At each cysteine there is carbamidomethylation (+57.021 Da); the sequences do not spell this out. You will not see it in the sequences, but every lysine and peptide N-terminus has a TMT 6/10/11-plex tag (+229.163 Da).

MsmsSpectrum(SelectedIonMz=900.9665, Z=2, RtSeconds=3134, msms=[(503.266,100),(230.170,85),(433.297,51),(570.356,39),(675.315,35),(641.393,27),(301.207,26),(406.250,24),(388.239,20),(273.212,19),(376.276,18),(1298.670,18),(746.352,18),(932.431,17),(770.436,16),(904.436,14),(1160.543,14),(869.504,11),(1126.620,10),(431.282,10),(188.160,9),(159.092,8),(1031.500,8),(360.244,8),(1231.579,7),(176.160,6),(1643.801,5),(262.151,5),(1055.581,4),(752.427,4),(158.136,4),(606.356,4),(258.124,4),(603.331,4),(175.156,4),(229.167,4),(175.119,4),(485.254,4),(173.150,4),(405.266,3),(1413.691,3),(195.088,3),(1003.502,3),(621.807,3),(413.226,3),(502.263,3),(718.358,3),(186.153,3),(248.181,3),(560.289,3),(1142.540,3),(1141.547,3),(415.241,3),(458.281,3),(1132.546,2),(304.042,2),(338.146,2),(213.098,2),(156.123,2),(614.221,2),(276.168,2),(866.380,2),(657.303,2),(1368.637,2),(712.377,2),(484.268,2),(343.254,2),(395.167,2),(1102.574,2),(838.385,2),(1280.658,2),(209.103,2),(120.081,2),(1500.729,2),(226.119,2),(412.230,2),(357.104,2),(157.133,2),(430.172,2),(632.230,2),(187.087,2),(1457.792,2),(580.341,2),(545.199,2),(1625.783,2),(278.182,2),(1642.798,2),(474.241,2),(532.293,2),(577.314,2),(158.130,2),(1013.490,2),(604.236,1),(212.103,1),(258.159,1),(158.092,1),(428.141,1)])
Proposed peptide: ASN(deam)GDAWVEAHGK (very strong, 99%)
PTMs: deamidation on N3
Formula: C73[13C]8H123N19[15N]2O25
Calculated monoisotopic mass: 1799.9208 Da
Share of listed intensity explained: 79%
Bond coverage: 12 of 12
Identified fragments: 376.276 is y1, 433.297 is y2, 570.356 is y3, 641.393 is y4, 770.436 is y5, 869.504 is y6, 1055.581 is y7, 1126.620 is y8, 1298.670 is y10, 1413.691 is y11, 1500.729 is y12, 301.207 is b1, 388.239 is b2, 503.266 is b3, 560.289 is b4, 675.315 is b5, 746.352 is b6, 932.431 is b7, 1031.500 is b8, 1160.543 is b9, 1231.579 is b10, 1368.637 is b11, 752.427 is y5-H2O, 1280.658 is y10-H2O, 485.254 is b3-H2O, 657.303 is b5-H2O, 1013.490 is b8-H2O, 1142.540 is b9-H2O, 273.212 is a1, 360.244 is a2, 532.293 is a4, 718.358 is a6, 904.436 is a7, 1003.502 is a8, 1132.546 is a9, 195.088 is internal HG, 209.103 is internal AH, 258.124 is internal AW, 338.146 is internal EAH, 395.167 is internal EAHG, 430.172 is internal GDAW, 159.092 is W immonium, 230.170 is intact tag

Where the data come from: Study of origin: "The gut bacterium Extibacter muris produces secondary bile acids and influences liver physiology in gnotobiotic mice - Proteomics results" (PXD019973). Sample source (organism): Mus musculus. Recorded for this sample: material: liver. The proteins had been digested by trypsin. The instrument in this experiment was Q Exactive HF.